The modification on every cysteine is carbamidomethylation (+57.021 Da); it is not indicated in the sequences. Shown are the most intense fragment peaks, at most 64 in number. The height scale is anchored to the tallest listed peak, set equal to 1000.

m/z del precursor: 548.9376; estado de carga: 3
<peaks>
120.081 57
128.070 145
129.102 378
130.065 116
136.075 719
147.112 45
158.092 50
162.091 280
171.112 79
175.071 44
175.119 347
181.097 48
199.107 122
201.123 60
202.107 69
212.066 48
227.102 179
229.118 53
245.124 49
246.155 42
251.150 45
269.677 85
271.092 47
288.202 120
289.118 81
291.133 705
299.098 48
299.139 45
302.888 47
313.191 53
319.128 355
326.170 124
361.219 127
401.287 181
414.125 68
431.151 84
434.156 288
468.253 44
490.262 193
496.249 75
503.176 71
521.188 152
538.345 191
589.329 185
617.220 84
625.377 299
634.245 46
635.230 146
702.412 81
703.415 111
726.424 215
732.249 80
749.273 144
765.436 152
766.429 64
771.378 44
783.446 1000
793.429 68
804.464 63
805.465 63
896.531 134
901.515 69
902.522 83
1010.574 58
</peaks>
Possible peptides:
1. [+26.0157]-YEDSNNLGTSHLLR (90%)
Theoretical neutral mass: 1643.7903 Da | Share of listed intensity explained: 65% | Backbone bonds with an ion: 12 of 13 | Species: Mus musculus | Neutral mass: 1643.791 Da | Order taken from the database: Y1-E2
What each peak is: {"136.075": "imm(Y)", "158.092": "y1-NH3", "162.091": "a1", "171.112": "int LG", "175.119": "y1", "251.150": "int HL", "269.677": "y4++", "288.202": "y2", "291.133": "a2", "313.191": "y5++", "319.128": "b2", "401.287": "y3", "431.151": "int DSNN", "434.156": "b3", "503.176": "b4-H2O", "521.188": "b4", "538.345": "y4", "617.220": "b5-H2O", "625.377": "y5", "635.230": "b5", "726.424": "y6", "732.249": "b6-NH3", "749.273": "b6", "765.436": "y7-H2O", "783.446": "y7", "896.531": "y8", "1010.574": "y9"}

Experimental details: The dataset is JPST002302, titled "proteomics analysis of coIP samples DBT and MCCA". Species sampled: Mus musculus. Conditions of this sample: genotype: wild type; treatment: IgG control pull-down. Enzyme: trypsin. Acquired on Q Exactive with HCD.